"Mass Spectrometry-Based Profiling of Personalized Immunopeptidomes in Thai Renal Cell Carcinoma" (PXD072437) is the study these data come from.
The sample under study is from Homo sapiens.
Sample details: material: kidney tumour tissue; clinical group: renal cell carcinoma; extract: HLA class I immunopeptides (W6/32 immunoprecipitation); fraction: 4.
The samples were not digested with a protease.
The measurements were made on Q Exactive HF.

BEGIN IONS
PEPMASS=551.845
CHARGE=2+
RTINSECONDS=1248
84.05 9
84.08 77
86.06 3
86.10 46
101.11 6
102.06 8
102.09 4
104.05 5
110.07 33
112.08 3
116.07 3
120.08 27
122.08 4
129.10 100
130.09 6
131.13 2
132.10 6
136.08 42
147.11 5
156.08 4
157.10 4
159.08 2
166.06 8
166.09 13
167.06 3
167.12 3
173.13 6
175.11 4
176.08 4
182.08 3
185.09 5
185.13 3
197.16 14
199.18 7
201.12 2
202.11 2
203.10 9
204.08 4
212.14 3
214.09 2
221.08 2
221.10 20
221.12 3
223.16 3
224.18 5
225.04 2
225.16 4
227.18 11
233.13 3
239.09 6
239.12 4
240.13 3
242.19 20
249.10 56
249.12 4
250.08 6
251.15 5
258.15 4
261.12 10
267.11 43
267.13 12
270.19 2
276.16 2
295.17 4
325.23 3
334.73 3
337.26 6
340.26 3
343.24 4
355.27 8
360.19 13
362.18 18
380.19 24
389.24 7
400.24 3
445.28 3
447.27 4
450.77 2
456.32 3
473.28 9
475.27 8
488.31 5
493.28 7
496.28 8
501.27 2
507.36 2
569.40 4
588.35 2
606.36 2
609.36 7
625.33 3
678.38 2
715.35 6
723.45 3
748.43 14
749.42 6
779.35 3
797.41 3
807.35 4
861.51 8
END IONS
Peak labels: y1 +K 147.11; y2 +E 276.16; y3 +L 389.24; y4 +V 488.31; y6 +PY 748.43; y7 +L 861.51; b2 +KL 242.19; b3 +L 355.27; y1-H2O 129.10; y1-NH3 130.09; y2-H2O 258.15; b2-H2O 224.18; b2-NH3 225.16; b3-H2O 337.26; a1 101.11; internal PYV 360.19; internal LPYV 473.28; imm. E-H2O 84.05; imm. K-NH3 84.08; imm. L/I 86.10; imm. E 102.06; imm. Y 136.08
Ranking:
  KLLPYVLEK - confident
PTMs: none | Chemical formula: C54H91N11O13 | Calculated monoisotopic mass: 1101.6798 Da | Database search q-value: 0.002 | Protein: Inhibin beta B chain (INHBB, P09529) | Position in protein: 183-191 | Observed mass: 1101.675 Da | Stretches of unproven order: K1-L2, P4-Y5